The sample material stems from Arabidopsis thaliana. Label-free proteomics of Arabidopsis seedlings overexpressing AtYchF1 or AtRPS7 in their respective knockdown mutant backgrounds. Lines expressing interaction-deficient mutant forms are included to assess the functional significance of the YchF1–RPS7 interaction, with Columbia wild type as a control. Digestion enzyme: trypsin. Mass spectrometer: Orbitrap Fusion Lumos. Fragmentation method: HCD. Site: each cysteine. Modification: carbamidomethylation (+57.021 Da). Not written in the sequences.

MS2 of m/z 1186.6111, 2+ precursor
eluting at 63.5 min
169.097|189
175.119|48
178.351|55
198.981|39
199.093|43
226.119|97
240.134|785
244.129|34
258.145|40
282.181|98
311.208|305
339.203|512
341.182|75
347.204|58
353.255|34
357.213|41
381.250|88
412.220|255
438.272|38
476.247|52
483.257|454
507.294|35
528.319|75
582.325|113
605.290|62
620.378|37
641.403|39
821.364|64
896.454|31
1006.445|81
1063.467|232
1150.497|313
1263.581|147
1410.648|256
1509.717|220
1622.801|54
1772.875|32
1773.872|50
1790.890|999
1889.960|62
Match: [Carbamyl]-TVPAAVPAIVFLSGGQSEEEATR (confidence 0.90)
PTMs: carbamylation on the N-terminus
Calculated mass: 2371.2020 Da
Precursor error: +2.4 ppm
Intensity explained: 90%
Backbone bonds with an ion: 17 of 22
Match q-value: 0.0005
Measured neutral mass: 2371.208 Da
Peak annotations: 169.097 (int(PA)), 175.119 (y1), 226.119 (b2-H2O), 240.134 (int(PAA)), 244.129 (b2), 258.145 (int(LSG)), 282.181 (int(PAI)), 339.203 (int(VPAA)), 341.182 (b3), 347.204 (y3), 381.250 (int(VPAI)), 412.220 (b4), 476.247 (y4), 483.257 (b5), 507.294 (int(PAAVPA)), 528.319 (int(PAIVF)), 582.325 (b6), 605.290 (y5), 641.403 (int(PAIVFL)), 821.364 (y7), 1006.445 (y9), 1063.467 (y10), 1150.497 (y11), 1263.581 (y12), 1410.648 (y13), 1509.717 (y14), 1622.801 (y15), 1772.875 (y17-H2O), 1773.872 (y17-NH3), 1790.890 (y17), 1889.960 (y18)